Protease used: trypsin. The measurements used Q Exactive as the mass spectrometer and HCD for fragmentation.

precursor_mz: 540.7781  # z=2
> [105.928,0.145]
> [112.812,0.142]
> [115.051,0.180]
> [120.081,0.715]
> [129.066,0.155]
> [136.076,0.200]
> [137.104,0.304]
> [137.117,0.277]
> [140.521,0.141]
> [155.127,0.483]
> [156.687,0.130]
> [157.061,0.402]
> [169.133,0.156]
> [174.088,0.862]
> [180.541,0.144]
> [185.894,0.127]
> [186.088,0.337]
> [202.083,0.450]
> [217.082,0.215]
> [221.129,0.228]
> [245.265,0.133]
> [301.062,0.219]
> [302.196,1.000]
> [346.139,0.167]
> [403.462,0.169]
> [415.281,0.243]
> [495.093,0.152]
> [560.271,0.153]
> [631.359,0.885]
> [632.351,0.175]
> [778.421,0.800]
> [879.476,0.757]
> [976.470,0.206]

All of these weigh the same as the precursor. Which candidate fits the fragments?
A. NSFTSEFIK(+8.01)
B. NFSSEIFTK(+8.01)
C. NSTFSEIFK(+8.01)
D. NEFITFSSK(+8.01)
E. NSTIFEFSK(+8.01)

C

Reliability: almost certain
Fragment matches:
120.081: imm. F
137.117: y1-H2O
155.127: y1
174.088: a2
202.083: b2
217.082: internal SE
302.196: y2
415.281: y3
631.359: y5
778.421: y6
879.476: y7